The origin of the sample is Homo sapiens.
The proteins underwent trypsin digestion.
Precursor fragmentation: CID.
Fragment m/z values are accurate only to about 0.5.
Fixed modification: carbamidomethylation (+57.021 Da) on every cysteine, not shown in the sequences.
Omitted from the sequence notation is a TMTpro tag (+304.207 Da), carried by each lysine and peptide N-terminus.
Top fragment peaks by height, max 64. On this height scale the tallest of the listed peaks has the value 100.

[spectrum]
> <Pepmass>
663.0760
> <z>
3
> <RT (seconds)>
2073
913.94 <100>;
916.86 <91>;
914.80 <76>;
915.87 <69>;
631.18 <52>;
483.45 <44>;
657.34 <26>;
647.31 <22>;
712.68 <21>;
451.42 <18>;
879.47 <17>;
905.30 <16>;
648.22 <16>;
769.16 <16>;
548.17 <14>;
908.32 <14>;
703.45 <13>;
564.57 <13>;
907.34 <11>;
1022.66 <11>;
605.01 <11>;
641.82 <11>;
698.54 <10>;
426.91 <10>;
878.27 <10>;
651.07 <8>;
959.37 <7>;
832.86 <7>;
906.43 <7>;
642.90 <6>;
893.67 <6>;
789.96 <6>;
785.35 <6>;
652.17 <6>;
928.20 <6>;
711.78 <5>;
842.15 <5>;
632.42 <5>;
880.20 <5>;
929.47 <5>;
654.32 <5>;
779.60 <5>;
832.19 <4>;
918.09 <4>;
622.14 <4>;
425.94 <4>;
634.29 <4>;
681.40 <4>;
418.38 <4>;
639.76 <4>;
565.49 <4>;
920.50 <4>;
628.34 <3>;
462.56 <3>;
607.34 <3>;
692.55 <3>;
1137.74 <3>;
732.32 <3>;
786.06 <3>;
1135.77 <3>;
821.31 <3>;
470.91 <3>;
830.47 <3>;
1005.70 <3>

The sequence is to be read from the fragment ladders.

Precursor m/z = 663.0760, charge = 3+, neutral mass = 1986.206 Da.

Starting from water plus a proton (19.018), the y series reads from the C-terminus:
y1 451.42: +432.40 = K(+304.21)
y2 564.57: +113.15 = L/I
y3 692.55: +127.98 = Q
y4 779.60: +87.05 = S
y5 893.67: +114.07 = N
y6 1022.66: +128.99 = E
y7 1137.74: +115.08 = D
Mass difference, last y ion to MH+: 849.47 = a gap consistent with K(+304.21) + L/I, after taking off the terminal +304.21

Sequence with mass gaps: <gap 849.47>DENSQLK. I and L are not distinguished.

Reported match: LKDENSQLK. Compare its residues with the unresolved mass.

(+304.21)-LK(+304.21) weighs 849.593, for the gap of 849.47.
Its calculated mass is 1986.193 Da, and the precursor gives 1986.206.

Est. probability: 99%
Assignments:
| m/z | ion |
|---|---|
| 418.38 | b_1 |
| 451.42 | y_1 |
| 483.45 | b_3^2 |
| 548.17 | b_4^2 |
| 564.57 | y_2 |
| 565.49 | y_2+i |
| 605.01 | b_5^2 |
| 657.34 | prec-H2O^3 |
| 692.55 | y_3 |
| 703.45 | b_7-H2O^2 |
| 712.68 | b_7^2 |
| 769.16 | b_8^2 |
| 779.60 | y_4 |
| 893.67 | y_5 |
| 1022.66 | y_6 |
| 1137.74 | y_7 |